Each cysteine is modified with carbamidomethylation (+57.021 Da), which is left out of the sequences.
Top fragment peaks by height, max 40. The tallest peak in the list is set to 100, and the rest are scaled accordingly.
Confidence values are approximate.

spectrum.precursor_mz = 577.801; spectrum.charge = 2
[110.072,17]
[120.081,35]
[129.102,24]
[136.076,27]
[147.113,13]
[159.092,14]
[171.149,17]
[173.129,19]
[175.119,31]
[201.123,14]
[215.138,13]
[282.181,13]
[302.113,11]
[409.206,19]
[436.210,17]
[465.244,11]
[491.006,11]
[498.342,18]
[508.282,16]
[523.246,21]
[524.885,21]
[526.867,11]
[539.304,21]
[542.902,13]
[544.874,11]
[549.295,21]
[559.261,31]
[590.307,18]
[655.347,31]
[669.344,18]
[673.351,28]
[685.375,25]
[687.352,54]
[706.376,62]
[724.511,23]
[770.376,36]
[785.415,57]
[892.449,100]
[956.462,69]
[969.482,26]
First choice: VVWDFIM[+15.9949]TK
Reliability: 0.99
Formula: C55H83N11O14S
Matched intensity: 31%
Cleavages seen: 5 of 8
Source protein: sphingolipid 4-desaturase (BN1205_060040, B9Q7C5)
Residues whose order the peaks leave open: I6-T8
Ions assigned:
[110.072,17] <n/a>
[120.081,35] <imm(F)>
[129.102,24] <y(1)-18>
[136.076,27] <n/a>
[147.113,13] <y(1)>
[159.092,14] <imm(W)>
[171.149,17] <a(2)>
[173.129,19] <n/a>
[175.119,31] <n/a>
[201.123,14] <n/a>
[215.138,13] <n/a>
[282.181,13] <n/a>
[302.113,11] <n/a>
[409.206,19] <n/a>
[436.210,17] <n/a>
[465.244,11] <n/a>
[491.006,11] <n/a>
[498.342,18] <n/a>
[508.282,16] <y(4)>
[523.246,21] <n/a>
[524.885,21] <n/a>
[526.867,11] <n/a>
[539.304,21] <n/a>
[542.902,13] <n/a>
[544.874,11] <n/a>
[549.295,21] <n/a>
[559.261,31] <n/a>
[590.307,18] <n/a>
[655.347,31] <y(5)>
[669.344,18] <n/a>
[673.351,28] <n/a>
[685.375,25] <n/a>
[687.352,54] <n/a>
[706.376,62] <y(6)-64>
[724.511,23] <n/a>
[770.376,36] <y(6)>
[785.415,57] <n/a>
[892.449,100] <n/a>
[956.462,69] <y(7)>
[969.482,26] <n/a>

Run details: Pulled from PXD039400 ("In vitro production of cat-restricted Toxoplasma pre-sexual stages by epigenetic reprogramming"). Species listed for the study: Homo sapiens and Toxoplasma gondii RH. Conditions of this sample: strain: RH AP2XII-1 mAID / AP2XI-2 mAID; material: infected human foreskin fibroblast cells; genotype: AP2XII-1 and AP2XI-2 conditional double knockdown (auxin-inducible degron); treatment: indole-3-acetic acid (AP2 depletion); time: 48 h; medium: DMEM with 10% fetal bovine serum. Protein digestion was performed with trypsin. Note that the instrument was Q Exactive HF.